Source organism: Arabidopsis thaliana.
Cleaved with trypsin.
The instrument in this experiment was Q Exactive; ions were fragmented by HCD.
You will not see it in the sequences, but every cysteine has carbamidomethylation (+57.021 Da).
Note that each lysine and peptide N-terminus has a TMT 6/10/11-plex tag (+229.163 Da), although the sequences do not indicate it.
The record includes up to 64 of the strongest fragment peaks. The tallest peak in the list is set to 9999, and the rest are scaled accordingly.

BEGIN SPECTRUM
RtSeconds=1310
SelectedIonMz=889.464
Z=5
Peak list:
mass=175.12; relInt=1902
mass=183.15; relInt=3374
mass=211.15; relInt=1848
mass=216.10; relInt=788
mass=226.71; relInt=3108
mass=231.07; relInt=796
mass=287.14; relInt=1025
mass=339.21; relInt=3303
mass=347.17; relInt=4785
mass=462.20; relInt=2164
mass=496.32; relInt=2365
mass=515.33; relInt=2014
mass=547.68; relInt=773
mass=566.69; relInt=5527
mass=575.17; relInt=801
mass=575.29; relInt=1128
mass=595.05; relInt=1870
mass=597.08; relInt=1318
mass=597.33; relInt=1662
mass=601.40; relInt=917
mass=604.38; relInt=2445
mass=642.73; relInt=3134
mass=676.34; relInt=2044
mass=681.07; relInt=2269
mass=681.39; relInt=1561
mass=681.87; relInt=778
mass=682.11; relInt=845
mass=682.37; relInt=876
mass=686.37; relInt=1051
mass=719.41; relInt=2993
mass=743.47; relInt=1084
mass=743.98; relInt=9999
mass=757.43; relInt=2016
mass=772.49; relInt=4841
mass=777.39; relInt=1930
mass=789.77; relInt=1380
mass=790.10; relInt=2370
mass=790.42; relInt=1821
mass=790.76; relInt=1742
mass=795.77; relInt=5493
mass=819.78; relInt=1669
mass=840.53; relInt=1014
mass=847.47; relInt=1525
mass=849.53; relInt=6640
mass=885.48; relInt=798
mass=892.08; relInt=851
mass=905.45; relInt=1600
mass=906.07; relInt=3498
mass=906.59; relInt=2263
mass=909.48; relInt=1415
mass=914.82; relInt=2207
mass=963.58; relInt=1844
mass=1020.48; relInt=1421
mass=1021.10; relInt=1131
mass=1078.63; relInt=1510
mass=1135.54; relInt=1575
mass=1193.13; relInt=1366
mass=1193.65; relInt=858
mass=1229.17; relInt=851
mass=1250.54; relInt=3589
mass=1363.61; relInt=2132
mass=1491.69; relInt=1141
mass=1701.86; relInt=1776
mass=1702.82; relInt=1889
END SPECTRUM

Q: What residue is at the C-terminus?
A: R = arginine.

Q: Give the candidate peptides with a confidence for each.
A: KKPATTGDGPGIDDDNDATNAPIQIDDDQTTIDGDR
Chance of being right: 0.99
Next best: none in contention

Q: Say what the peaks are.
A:
175.12 y1
347.17 y3
462.20 y4
575.29 y5
676.34 y6
777.39 y7
905.45 y8
1020.48 y9
1250.54 y11
1491.69 y13
743.98 b8^2+
496.32 b8^3+
772.49 b9^2+
515.33 b9^3+
547.68 b10^3+
849.53 b11^2+
566.69 b11^3+
906.07 b12^2+
604.38 b12^3+
963.58 b13^2+
642.73 b13^3+
1021.10 b14^2+
681.07 b14^3+
719.41 b15^3+
757.43 b16^3+
795.77 b17^3+
914.82 b21^3+
1135.54 y21-18^2+
840.53 b11-18^2+
183.15 internal PI-28
211.15 internal PI
216.10 internal TN
231.07 internal DD
287.14 internal ATN
339.21 internal PIQ
681.39 b14^3+ isotope